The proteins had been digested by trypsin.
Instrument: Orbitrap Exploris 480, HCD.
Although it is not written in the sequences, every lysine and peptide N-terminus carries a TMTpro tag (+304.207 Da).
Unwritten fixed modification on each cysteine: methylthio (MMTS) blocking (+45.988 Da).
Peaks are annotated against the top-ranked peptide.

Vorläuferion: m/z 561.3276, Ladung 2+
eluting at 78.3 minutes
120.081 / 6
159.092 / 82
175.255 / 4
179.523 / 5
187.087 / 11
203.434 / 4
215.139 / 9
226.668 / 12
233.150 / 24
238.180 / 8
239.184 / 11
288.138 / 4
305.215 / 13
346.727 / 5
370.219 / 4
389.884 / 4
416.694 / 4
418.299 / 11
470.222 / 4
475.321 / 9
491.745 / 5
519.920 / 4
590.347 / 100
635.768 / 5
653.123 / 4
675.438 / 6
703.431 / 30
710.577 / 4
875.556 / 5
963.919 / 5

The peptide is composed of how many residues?
The peptide is 7 residues long.

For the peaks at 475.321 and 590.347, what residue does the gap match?
With a residue mass of 115.027, aspartate (D) matches the gap of 115.026.

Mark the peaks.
{"y2": 233.150, "b1": 418.299, "b2": 475.321, "b3": 590.347, "b4": 703.431, "y2-H2O": 215.139, "a4": 675.438, "imm W": 159.092, "intact tag": 305.215}

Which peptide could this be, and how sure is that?
LGDLWTL 95%

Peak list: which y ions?
y2.

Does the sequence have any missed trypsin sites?
It has none.

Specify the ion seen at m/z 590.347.
m/z 590.347, ion b3, the first 3 residues (LGD), charge 1+.